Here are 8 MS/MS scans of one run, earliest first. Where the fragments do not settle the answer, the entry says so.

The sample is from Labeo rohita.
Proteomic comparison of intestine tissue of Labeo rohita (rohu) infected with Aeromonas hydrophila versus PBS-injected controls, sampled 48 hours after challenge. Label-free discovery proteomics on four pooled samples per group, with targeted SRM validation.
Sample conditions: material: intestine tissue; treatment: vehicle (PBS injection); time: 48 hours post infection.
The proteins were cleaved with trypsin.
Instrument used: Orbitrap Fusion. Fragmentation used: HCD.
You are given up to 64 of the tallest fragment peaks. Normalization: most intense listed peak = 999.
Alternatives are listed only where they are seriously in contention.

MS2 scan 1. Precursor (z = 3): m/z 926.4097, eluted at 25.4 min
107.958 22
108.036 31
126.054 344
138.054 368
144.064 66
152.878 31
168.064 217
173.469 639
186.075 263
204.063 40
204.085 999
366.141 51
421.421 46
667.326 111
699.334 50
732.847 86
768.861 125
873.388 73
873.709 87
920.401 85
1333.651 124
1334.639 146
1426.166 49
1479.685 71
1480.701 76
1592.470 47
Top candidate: no reliable match

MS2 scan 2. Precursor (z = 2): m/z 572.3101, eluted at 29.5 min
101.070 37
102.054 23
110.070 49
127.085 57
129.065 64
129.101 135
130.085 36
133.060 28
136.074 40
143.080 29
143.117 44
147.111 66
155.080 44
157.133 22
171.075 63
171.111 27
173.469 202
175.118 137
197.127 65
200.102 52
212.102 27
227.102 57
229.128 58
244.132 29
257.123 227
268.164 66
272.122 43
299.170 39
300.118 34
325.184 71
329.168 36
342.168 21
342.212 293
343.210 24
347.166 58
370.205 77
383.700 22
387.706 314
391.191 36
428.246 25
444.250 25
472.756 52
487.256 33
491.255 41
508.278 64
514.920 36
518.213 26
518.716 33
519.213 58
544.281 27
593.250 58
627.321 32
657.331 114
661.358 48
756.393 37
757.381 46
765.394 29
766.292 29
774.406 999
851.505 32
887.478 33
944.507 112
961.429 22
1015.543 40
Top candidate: unknown

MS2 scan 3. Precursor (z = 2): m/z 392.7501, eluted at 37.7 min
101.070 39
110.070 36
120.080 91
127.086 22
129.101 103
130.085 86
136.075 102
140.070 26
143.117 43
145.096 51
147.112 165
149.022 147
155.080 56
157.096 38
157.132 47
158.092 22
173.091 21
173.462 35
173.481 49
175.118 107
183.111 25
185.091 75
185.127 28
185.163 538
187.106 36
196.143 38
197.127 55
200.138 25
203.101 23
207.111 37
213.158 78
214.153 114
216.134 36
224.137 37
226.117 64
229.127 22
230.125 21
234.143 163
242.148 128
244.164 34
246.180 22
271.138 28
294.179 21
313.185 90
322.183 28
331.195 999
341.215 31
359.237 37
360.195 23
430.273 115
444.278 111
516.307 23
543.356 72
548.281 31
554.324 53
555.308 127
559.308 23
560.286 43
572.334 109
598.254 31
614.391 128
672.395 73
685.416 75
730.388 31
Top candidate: QLVLPSK
Reliability: 75%
Marked peaks: y1 +K 147.11, y2 +S 234.14, y3 +P 331.20, y4 +L 444.28, b2 +QL 242.15, b3 +V 341.22, y1-H2O 129.10, y1-NH3 130.09, y2-H2O 216.13, y3-H2O 313.19, b2-H2O 224.14, a1 101.07, a2 214.15

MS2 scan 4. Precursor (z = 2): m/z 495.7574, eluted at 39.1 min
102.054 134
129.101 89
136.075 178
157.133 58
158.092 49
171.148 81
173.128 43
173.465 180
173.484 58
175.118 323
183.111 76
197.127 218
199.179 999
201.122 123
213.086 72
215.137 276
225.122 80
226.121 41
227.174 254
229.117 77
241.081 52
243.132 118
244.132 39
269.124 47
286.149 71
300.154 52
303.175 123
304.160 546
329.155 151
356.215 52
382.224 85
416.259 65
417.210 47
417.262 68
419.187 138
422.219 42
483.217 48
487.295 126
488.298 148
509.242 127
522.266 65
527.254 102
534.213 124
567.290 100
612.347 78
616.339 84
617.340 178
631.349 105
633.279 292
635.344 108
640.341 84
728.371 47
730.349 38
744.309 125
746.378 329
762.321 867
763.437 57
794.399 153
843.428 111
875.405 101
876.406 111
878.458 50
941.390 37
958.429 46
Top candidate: none found

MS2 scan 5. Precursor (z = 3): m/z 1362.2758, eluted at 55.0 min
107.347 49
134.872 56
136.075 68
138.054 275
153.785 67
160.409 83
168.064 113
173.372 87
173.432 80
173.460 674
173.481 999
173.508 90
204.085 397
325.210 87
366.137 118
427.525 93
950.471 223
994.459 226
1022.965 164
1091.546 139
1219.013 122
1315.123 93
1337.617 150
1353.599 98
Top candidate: unknown

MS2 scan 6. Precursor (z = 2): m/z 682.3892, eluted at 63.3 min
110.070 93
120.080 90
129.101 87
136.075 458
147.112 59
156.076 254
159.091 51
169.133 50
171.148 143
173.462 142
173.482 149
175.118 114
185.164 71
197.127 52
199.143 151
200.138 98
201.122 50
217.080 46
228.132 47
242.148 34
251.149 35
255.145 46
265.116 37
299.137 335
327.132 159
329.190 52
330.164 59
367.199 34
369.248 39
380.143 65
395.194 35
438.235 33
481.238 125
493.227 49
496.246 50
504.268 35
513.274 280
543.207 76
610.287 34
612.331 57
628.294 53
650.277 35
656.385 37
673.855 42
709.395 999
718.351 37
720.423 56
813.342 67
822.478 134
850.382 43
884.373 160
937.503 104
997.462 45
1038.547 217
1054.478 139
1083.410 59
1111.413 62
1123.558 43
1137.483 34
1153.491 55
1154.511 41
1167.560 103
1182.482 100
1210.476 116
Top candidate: no peptide assigned

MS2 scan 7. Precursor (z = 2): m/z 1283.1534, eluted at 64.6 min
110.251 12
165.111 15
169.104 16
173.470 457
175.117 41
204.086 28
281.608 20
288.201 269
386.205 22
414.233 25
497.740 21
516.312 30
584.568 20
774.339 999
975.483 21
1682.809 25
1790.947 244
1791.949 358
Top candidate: VDTIAPDESFSMLESGRVNTKIR
Reliability: 30%
Marked peaks: y1 +R 175.12, y2 +I 288.20

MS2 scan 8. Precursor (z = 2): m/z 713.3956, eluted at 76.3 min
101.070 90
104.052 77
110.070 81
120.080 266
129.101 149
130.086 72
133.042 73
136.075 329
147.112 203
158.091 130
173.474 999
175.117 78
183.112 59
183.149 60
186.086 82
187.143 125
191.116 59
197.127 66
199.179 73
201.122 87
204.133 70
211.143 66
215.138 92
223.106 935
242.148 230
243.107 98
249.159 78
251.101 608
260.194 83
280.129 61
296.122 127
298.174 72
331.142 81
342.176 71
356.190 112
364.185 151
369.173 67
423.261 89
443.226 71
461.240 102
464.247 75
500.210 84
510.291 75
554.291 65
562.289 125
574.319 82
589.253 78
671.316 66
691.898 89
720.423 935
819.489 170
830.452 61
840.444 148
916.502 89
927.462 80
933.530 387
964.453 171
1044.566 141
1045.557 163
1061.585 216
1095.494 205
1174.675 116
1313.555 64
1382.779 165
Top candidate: unidentified